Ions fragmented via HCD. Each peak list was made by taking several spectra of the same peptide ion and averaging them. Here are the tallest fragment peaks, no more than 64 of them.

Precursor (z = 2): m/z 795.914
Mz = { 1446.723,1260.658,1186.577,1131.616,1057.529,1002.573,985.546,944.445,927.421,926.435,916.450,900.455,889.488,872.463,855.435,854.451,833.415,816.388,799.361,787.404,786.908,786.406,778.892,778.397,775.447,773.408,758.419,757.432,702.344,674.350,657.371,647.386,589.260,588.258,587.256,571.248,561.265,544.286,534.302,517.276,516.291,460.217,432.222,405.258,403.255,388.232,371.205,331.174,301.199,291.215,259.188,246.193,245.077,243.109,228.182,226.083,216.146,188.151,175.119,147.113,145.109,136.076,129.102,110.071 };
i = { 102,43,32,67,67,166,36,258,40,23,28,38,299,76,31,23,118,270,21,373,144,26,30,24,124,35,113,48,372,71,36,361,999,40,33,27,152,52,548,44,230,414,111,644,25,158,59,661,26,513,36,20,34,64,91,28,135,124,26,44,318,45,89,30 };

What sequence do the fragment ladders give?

The precursor appears at m/z 795.914 with charge 2+; its neutral mass is 1589.813 Da.

y-ion series, C-terminus onward, starting at 19.018 (water plus a proton):
y1 291.215: +272.197 = K(+144.10)
y2 405.258: +114.043 = N
y3 534.302: +129.044 = E
y4 647.386: +113.084 = L/I
y5 775.447: +128.061 = Q
y6 889.488: +114.041 = N
y7 1002.573: +113.085 = L/I
y8 1131.616: +129.043 = E
y9 1260.658: +129.042 = E
What is left from the last y ion to MH+: 330.16 = a gap that fits W, or A + D, or E + G, after taking off the terminal +144.10 (order open)

b series (read from the N-terminus; start 1.007, a proton):
b1 216.146: +215.139 = A with the terminal +144.10
b2 331.174: +115.028 = D
b3 460.217: +129.043 = E
b4 589.260: +129.043 = E
b5 702.344: +113.084 = L/I
b6 816.388: +114.044 = N
b7 944.445: +128.057 = Q
b8 1057.529: +113.084 = L/I
b9 1186.577: +129.048 = E
Last b ion to MH+ minus water: 386.23 = a gap that fits K(+144.10) + N (order open)

matched_peptide = [+144.1021]-ADEELNQIENK[+144.1021]; calculated_mass = 1589.814 Da. The ladders do not distinguish L from I.

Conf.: 0.99
Matched peaks:
m/z 145.109: cleaved tag
m/z 188.151: a1
m/z 216.146: b1
m/z 243.109: int(NQ)
m/z 245.077: int(DE)
m/z 291.215: y1
m/z 331.174: b2
m/z 405.258: y2
m/z 432.222: a3
m/z 460.217: b3
m/z 516.291: y3-H2O
m/z 517.276: y3-NH3
m/z 534.302: y3
m/z 561.265: a4
m/z 571.248: b4-H2O
m/z 589.260: b4
m/z 647.386: y4
m/z 674.350: a5
m/z 702.344: b5
m/z 757.432: y5-H2O
m/z 758.419: y5-NH3
m/z 775.447: y5
m/z 786.908: precursor-H2O 2+
m/z 787.404: precursor-NH3 2+
m/z 799.361: b6-NH3
m/z 816.388: b6
m/z 872.463: y6-NH3
m/z 889.488: y6
m/z 916.450: a7
m/z 926.435: b7-H2O
m/z 927.421: b7-NH3
m/z 944.445: b7
m/z 985.546: y7-NH3
m/z 1002.573: y7
m/z 1057.529: b8
m/z 1131.616: y8
m/z 1186.577: b9
m/z 1260.658: y9